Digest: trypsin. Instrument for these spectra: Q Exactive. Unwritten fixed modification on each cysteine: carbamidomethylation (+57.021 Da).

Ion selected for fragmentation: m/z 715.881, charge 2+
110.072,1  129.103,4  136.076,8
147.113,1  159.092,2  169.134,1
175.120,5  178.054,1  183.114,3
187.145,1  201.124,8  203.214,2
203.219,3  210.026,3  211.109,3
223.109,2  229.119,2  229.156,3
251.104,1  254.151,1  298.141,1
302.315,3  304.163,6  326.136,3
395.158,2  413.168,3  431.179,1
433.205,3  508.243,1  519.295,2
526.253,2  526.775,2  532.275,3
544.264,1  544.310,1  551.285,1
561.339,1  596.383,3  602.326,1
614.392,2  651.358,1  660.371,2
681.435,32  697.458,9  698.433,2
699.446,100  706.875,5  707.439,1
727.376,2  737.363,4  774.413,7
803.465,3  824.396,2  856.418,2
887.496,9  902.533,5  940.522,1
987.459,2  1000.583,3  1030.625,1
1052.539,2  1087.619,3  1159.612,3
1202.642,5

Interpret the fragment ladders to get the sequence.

The precursor appears at m/z 715.881 with charge 2+; its neutral mass is 1429.747 Da.

From the C-terminus, the y series, with water plus one proton (19.018) as its origin:
y1 175.120: +156.102 = R
y2 304.163: +129.043 = E
y3 433.205: +129.042 = E
y4 532.275: +99.070 = V
y5 660.371: +128.096 = K
y6 774.413: +114.042 = N
y7 887.496: +113.083 = L/I
y8 1000.583: +113.087 = L/I
y9 1087.619: +87.036 = S
y10 1202.642: +115.023 = D
The last y ion falls 228.11 short of MH+, which corresponds to possibly D + L/I, or E + V, or M + P

b series, N-terminal residue first, counted from a proton (1.007):
b2 229.119: +228.112 = possibly D + L/I, or E + V, or M + P
b4 431.179: +202.060 = possibly A + M, or D + S
b5 544.264: +113.085 = L/I

Reading, N- to C-terminus: <gap 228.112>DSLLNKVEER (unresolved stretches are given as masses). Mass does not tell L from I, so L stands for either.

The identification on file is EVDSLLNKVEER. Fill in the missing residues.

228.112 = EV (calculated 228.111)
Peptide mass: 1429.741 Da (calculated).

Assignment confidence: firm
Fragment matches:
y1: 175.120
y2: 304.163
y3: 433.205
y4: 532.275
y5: 660.371
y6: 774.413
y7: 887.496
y8: 1000.583
y9: 1087.619
y9^2: 544.310
y10: 1202.642
y11^2: 651.358
b2: 229.119
b4: 431.179
b5: 544.264
b2-H2O: 211.109
b3-H2O: 326.136
b4-H2O: 413.168
b5-H2O: 526.253
a2: 201.124
prec-H2O^2: 706.875